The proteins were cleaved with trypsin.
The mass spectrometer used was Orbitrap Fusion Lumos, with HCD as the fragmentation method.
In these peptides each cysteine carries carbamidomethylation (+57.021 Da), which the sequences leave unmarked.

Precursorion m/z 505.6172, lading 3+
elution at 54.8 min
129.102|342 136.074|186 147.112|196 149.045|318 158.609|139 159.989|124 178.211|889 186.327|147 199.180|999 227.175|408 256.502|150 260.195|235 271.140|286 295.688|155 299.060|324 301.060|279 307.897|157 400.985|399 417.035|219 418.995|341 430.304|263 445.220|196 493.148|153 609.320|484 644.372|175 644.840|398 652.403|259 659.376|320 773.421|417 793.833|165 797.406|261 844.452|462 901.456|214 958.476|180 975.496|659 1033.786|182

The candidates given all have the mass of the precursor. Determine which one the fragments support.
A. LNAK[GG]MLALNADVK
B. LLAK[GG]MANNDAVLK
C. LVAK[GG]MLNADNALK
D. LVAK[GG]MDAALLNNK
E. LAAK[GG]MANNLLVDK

Result: B, LLAK[GG]MANNDAVLK.

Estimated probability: 99%
Labelled peaks:
y1-18: 129.10
y1: 147.11
a2: 199.18
b2: 227.18
y2: 260.20
y4: 430.30
int AK[GG]M: 445.22
y10^2: 609.32
y11^2: 644.84
y6: 659.38
y7: 773.42
y8: 844.45
y9-17: 958.48
y9: 975.50